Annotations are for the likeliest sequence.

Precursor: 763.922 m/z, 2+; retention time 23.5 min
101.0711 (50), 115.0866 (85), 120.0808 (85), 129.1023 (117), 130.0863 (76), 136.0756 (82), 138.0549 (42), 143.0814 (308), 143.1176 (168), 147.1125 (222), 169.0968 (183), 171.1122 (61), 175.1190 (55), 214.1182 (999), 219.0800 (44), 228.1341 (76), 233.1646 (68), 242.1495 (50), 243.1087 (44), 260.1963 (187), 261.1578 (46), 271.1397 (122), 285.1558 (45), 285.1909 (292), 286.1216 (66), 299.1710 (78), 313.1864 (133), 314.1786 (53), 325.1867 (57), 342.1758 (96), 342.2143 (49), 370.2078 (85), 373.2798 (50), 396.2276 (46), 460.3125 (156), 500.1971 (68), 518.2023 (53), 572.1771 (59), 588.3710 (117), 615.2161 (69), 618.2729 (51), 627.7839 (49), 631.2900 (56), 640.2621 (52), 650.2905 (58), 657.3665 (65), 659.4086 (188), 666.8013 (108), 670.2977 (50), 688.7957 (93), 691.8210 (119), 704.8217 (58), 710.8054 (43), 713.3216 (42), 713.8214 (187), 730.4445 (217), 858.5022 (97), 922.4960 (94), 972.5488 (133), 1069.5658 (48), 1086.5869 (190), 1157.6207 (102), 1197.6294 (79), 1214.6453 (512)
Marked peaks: Imm-Q (101.0711) | a2+ (115.0866) | y1-H2O+ (129.1023) | y1-NH3+ (130.0863) | b2+ (143.0814) | AV-CO internal (143.1176) | y1+ (147.1125) | AV internal (171.1122) | b3+ (214.1182) | AVG internal (228.1341) | AAV internal (242.1495) | NQ internal (243.1087) | y2+ (260.1963) | QAA internal (271.1397) | a4+ (285.1909) | AAVG internal (299.1710) | b4+ (313.1864) | VGAN internal (342.1758) | a5+ (342.2143) | b5+ (370.2078) | y3+ (373.2798) | y4+ (460.3125) | y5+ (588.3710) | y13++ (657.3665) | y6+ (659.4086) | y7+ (730.4445) | y8+ (858.5022) | y9+ (972.5488) | y10-NH3+ (1069.5658) | y10+ (1086.5869) | y11+ (1157.6207) | y12-NH3+ (1197.6294) | y12+ (1214.6453)
First choice: AAAVGANNQAAQSILK
Estimated confidence: firm
Could also be: none in contention
Modifications: none
Molecular formula: C64H111N21O22
Share of listed intensity explained: 71%
Bond coverage: 14 of 15
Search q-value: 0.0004
Order taken from the database: none

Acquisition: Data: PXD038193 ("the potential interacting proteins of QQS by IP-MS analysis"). Origin (species): Arabidopsis thaliana. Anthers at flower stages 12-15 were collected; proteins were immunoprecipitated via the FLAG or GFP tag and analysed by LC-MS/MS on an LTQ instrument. Peptides were produced with trypsin as the protease. Spectra from LTQ, fragmentation method HCD.